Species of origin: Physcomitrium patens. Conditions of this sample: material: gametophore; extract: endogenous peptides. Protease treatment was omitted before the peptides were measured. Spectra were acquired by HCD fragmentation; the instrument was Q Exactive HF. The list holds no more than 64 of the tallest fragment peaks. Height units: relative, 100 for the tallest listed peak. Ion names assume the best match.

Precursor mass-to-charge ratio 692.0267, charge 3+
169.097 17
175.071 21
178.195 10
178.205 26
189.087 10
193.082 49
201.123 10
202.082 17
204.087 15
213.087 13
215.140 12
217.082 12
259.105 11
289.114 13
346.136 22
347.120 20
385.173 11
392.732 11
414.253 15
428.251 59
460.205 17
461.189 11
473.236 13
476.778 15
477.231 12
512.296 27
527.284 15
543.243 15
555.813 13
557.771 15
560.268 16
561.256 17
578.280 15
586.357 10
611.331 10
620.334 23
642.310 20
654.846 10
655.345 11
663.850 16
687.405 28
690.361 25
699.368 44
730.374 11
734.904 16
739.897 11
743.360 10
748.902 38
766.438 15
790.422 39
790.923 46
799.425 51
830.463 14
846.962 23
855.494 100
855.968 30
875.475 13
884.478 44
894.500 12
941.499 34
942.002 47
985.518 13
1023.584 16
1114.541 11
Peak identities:
- y2 +SS, 193.082
- y5 +LGN, 477.231
- y6 +T, 578.280
- b5, 586.357
- b6 +T, 687.405
- b7(2+) +P, 392.732
- b8 +A, 855.494
- b8(2+), 428.251
- b9(2+) +P, 476.778
- b10 +A, 1023.584
- b10(2+), 512.296
- b11(2+) +S, 555.813
- b12(2+) +E, 620.334
- b13(2+) +S, 663.850
- b14(2+) +A, 699.368
- b15(2+) +V, 748.902
- b16(2+) +T, 799.425
- b17(2+) +L, 855.968
- b18(2+) +G, 884.478
- b19(2+) +N, 941.499
- y2-H2O, 175.071
- y3-H2O, 289.114
- y4-H2O, 346.136
- y4-NH3, 347.120
- y5-NH3, 460.205
- y6-H2O, 560.268
- y6-NH3, 561.256
- y8-H2O, 730.374
- b12-H2O(2+), 611.331
- b13-H2O(2+), 654.846
- b14-H2O(2+), 690.361
- b15-H2O(2+), 739.897
- b16-H2O(2+), 790.422
- b17-H2O(2+), 846.962
- b18-H2O(2+), 875.475
- int(PA), 169.097
- int(SE-CO), 189.087
- int(VT), 201.123
- int(NS), 202.082
- int(TL), 215.140
- int(SE), 217.082
- int(GNS), 259.105
- int(PASE), 385.173
- int(PASESA), 543.243
- b13-H2O(2+) isotope, 655.345
- b16-H2O(2+) isotope, 790.923
- b19(2+) isotope, 942.002
Best candidate: KSKIETPAPASESAVTLGNSS (confidence 99%)
Modified residues: none
Chemical formula: C87H148N24O34
Monoisotopic mass: 2073.0590 Da
Error: -0.3 ppm
Bonds covered: 15 of 20
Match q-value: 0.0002
Source protein: Pentacotripeptide-repeat region of PRORP domain-containing protein (LOC112277049, A0A7I4CLV0)
Location: 1108-1128
Observed mass: 2073.058 Da
Residues whose order the peaks leave open: K1-E5